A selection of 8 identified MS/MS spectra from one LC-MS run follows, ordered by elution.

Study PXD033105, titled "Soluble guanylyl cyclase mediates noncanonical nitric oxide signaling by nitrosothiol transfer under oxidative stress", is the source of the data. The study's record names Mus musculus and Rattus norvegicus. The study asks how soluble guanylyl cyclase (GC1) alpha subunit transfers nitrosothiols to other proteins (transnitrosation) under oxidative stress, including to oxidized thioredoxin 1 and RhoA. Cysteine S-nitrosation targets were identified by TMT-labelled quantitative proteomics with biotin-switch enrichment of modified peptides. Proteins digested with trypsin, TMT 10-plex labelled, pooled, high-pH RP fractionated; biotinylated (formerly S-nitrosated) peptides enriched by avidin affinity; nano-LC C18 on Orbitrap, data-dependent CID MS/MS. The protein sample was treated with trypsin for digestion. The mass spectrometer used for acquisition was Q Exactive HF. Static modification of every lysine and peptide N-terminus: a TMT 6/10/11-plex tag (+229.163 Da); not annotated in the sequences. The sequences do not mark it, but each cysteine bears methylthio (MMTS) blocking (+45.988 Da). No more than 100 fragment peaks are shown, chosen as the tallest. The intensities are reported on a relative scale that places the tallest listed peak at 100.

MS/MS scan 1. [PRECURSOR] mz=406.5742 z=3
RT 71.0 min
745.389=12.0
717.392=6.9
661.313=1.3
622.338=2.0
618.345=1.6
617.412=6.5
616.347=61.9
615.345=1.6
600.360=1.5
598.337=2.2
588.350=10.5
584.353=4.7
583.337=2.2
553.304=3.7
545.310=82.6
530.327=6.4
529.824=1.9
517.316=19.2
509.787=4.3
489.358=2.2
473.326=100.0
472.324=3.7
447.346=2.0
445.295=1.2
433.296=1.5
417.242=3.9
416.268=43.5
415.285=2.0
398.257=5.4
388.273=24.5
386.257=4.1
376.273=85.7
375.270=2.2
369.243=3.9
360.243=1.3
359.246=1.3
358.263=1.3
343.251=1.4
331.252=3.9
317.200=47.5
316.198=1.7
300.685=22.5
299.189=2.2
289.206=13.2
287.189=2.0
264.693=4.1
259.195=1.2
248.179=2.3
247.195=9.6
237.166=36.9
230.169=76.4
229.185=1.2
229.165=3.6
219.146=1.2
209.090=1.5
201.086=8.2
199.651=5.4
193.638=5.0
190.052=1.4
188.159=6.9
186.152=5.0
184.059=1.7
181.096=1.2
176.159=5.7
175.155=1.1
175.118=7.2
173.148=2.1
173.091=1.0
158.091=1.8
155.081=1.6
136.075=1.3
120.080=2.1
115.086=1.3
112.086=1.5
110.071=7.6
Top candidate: SVEAEPK, high, 98%
Bond coverage: 6 of 6
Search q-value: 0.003
Fragment annotation: {"internal-EA-CO": 173.091, "internal-EA": 201.086, "tag ion": 230.169, "y2(2+)": 237.166, "a1": 289.206, "b1": 317.200, "y1-H2O": 358.263, "y1-NH3": 359.246, "y1": 376.273, "a2": 388.273, "b2-H2O": 398.257, "b2": 416.268, "y2": 473.326, "a3": 517.316, "b3": 545.310, "y3-H2O": 584.353, "a4": 588.350, "b4-H2O": 598.337, "b4": 616.347, "a5": 717.392, "b5": 745.389}

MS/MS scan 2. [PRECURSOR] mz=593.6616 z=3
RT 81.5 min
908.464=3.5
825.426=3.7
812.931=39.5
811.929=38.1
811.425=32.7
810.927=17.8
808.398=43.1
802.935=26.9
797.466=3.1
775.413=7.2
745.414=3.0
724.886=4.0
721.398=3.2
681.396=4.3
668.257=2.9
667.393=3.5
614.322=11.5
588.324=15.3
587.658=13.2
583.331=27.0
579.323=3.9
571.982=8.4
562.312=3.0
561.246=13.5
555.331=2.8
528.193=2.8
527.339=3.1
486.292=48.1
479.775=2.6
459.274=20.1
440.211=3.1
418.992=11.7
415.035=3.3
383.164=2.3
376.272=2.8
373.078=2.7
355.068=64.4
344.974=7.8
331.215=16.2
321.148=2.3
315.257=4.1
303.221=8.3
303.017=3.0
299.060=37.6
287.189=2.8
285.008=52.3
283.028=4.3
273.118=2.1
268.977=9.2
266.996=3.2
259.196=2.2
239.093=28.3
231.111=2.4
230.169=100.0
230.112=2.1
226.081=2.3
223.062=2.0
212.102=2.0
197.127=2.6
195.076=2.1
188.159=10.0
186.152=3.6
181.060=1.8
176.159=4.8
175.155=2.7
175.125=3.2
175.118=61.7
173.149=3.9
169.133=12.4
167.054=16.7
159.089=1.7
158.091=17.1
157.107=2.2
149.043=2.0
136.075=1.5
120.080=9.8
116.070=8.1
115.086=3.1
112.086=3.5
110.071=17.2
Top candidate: TQFSDKPVQDR, high, 99%
Bond coverage: 7 of 10
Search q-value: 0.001
Fragment annotation: {"R-NH3 immonium": 112.086, "F immonium": 120.080, "y1-H2O": 157.107, "y1-NH3": 158.091, "y1": 175.118, "tag ion": 230.169, "y2-NH3": 273.118, "a1": 303.221, "b1": 331.215, "internal-PVQD": 440.211, "b2": 459.274, "y6(2+)": 486.292, "b6(2+)": 583.331, "precursor-H2O(3+)": 587.658, "b3-H2O": 588.324, "y5": 614.322, "b8(2+)": 681.396, "y10(2+)": 724.886, "b9(2+)": 745.414, "b10(2+)": 802.935, "b5": 808.398}

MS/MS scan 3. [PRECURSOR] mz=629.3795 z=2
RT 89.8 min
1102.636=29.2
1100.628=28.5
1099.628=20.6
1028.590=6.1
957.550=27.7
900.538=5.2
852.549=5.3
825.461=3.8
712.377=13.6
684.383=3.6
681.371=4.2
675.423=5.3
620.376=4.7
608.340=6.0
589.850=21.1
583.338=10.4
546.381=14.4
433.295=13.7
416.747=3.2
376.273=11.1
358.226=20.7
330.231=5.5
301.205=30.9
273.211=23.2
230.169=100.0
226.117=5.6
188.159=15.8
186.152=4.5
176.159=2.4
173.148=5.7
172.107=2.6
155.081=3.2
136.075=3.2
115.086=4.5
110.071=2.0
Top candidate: AGPQELGK, high, 99%
Bond coverage: 6 of 7
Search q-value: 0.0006
Fragment annotation: {"internal-GP": 155.081, "internal-PQ": 226.117, "tag ion": 230.169, "a1": 273.211, "b1": 301.205, "a2": 330.231, "b2": 358.226, "y1": 376.273, "y2": 433.295, "y3": 546.381, "b4": 583.338, "precursor-H2O(2+)": 620.376, "y4": 675.423, "a5": 684.383, "b5": 712.377, "b6": 825.461, "y6": 900.538, "y7": 957.550}

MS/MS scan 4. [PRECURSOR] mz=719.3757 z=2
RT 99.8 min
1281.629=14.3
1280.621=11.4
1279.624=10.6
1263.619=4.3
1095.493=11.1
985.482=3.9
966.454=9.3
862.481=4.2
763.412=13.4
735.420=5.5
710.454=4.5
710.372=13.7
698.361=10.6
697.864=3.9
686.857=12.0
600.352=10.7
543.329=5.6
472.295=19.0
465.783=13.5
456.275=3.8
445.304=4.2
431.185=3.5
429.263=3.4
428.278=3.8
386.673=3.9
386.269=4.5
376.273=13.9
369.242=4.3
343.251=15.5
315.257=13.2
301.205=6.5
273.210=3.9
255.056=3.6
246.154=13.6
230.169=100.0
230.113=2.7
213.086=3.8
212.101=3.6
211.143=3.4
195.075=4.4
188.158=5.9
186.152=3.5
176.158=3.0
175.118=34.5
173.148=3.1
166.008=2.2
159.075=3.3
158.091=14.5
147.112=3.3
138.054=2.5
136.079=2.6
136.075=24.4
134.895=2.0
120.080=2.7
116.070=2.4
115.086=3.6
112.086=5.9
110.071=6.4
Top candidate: IEAGYVQTGDR, high, 99%
Bond coverage: 7 of 10
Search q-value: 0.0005
Fragment annotation: {"R-NH3 immonium": 112.086, "Y immonium": 136.075, "y1-NH3": 158.091, "y1": 175.118, "tag ion": 230.169, "a1": 315.257, "b1": 343.251, "y4-NH3": 431.185, "b2": 472.295, "b3": 543.329, "b4": 600.352, "precursor-H2O(2+)": 710.372, "a5": 735.420, "b5": 763.412, "b6": 862.481, "y9": 966.454, "y10": 1095.493, "b10": 1263.619}

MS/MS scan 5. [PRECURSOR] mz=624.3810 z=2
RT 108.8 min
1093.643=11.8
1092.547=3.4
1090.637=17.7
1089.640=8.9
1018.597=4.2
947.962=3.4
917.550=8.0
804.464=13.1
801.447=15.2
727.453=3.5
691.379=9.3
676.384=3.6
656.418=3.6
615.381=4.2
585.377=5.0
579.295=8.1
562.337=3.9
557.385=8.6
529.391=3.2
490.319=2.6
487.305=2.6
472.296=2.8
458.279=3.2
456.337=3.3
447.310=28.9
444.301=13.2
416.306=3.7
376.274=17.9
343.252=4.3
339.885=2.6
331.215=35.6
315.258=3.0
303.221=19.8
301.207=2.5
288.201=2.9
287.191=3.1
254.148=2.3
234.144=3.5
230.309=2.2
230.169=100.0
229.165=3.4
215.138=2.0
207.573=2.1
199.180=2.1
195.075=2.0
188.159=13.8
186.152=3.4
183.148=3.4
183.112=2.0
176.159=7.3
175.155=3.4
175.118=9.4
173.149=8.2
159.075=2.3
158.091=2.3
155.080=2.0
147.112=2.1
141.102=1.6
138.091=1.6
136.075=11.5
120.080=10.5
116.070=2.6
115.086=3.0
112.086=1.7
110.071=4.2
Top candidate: TIIEDAK, high, 99%
Bond coverage: 6 of 6
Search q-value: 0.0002
Fragment annotation: {"tag ion": 230.169, "a1": 303.221, "b1": 331.215, "y1": 376.274, "a2": 416.306, "b2": 444.301, "y2": 447.310, "a3": 529.391, "b3": 557.385, "y3": 562.337, "precursor-H2O(2+)": 615.381, "y4": 691.379, "b5": 801.447, "y5": 804.464, "y6": 917.550}

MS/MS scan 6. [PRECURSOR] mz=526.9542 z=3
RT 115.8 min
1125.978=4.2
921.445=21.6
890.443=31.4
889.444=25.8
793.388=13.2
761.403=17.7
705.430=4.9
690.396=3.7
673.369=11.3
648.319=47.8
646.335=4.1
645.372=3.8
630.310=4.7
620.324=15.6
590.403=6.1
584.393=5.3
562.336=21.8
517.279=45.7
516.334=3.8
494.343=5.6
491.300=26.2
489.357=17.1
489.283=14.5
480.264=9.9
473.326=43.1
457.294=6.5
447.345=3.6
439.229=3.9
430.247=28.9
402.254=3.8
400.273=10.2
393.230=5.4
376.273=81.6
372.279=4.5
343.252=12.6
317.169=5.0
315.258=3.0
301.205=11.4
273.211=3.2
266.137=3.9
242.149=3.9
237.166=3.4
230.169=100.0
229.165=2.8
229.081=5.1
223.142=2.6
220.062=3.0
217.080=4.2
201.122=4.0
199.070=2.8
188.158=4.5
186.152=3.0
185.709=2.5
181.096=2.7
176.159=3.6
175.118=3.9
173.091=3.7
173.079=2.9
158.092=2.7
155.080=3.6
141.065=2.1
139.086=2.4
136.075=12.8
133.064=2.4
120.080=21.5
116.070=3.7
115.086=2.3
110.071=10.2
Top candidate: AESMLQQADK, high, 99%
Bond coverage: 9 of 9
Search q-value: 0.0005
Fragment annotation: {"tag ion": 230.169, "a1": 273.211, "b1": 301.205, "y1": 376.273, "a2": 402.254, "b2": 430.247, "a3": 489.283, "y2": 491.300, "b3": 517.279, "y3": 562.336, "a4": 620.324, "b4-H2O": 630.310, "b4": 648.319, "y4-NH3": 673.369, "y4": 690.396, "b5": 761.403}

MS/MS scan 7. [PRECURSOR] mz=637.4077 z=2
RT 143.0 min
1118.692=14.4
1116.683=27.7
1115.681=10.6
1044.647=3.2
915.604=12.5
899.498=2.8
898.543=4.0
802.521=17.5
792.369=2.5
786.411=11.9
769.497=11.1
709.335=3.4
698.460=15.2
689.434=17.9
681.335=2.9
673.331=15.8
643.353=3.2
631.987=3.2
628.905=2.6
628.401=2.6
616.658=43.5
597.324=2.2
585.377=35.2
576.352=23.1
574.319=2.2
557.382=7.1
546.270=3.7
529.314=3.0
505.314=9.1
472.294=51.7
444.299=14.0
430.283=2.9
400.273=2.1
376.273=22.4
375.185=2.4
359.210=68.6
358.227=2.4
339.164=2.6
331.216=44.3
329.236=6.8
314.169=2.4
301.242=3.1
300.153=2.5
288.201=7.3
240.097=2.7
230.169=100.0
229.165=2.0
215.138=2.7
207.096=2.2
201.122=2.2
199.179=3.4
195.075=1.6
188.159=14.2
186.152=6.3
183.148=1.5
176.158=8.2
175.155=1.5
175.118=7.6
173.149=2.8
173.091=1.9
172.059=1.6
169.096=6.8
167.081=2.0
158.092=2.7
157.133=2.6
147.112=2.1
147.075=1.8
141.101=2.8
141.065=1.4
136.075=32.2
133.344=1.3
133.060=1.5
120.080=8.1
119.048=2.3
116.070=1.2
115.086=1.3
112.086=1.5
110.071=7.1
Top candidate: ELLLAEK, high, 98%
Bond coverage: 6 of 6
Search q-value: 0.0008
Fragment annotation: {"tag ion": 230.169, "internal-LAE": 314.169, "a1": 331.216, "b1": 359.210, "y1": 376.273, "a2": 444.299, "b2": 472.294, "y2": 505.314, "a3": 557.382, "y3": 576.352, "b3": 585.377, "precursor-H2O(2+)": 628.401, "precursor-H2O(2+) isotope": 628.905, "y4": 689.434, "b4": 698.460, "b5": 769.497, "y5": 802.521, "b6": 898.543, "y6": 915.604}

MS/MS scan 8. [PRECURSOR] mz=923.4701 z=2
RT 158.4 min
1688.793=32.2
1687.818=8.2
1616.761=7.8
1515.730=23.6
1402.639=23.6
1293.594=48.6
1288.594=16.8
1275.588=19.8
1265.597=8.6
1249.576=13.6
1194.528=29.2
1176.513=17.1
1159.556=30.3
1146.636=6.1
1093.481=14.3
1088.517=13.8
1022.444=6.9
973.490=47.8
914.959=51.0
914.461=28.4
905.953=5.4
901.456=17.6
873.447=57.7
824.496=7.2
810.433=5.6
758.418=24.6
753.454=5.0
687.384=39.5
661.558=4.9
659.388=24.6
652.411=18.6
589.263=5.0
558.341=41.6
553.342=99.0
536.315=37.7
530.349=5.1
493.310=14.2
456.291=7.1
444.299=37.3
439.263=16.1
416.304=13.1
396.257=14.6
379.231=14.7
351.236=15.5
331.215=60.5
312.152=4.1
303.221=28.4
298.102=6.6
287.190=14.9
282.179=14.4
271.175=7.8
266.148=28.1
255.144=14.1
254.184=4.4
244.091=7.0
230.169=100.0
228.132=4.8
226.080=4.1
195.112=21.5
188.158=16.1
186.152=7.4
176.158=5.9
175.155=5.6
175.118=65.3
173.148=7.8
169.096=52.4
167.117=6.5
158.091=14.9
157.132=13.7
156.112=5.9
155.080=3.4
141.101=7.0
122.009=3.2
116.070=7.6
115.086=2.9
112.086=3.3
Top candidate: TLNEADCATVPPAIR, high, 99%
Bond coverage: 12 of 14
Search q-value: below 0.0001
Fragment annotation: {"R-NH3 immonium": 112.086, "internal-PA-CO": 141.101, "y1-NH3": 158.091, "internal-PP-CO": 167.117, "internal-PA": 169.096, "y1": 175.118, "internal-PP": 195.112, "internal-NE-H2O": 226.080, "internal-LN": 228.132, "tag ion": 230.169, "internal-NE": 244.091, "internal-PPA": 266.148, "y2-NH3": 271.175, "internal-PAI": 282.179, "a1": 303.221, "b1": 331.215, "internal-PPAI": 379.231, "a2": 416.304, "y4-NH3": 439.263, "b2": 444.299, "y4": 456.291, "a3": 530.349, "y5-NH3": 536.315, "y5": 553.342, "b3": 558.341, "y6": 652.411, "a4": 659.388, "b4": 687.384, "y7": 753.454, "b5": 758.418, "y8": 824.496, "b6": 873.447, "precursor-H2O(2+)": 914.461, "precursor-NH3(2+)": 914.959, "y9": 973.490, "b7": 1022.444, "y10": 1088.517, "b8": 1093.481, "y11": 1159.556, "b9-H2O": 1176.513, "b9": 1194.528, "a10": 1265.597, "b10-H2O": 1275.588, "y12": 1288.594, "b10": 1293.594, "y13": 1402.639, "y14": 1515.730}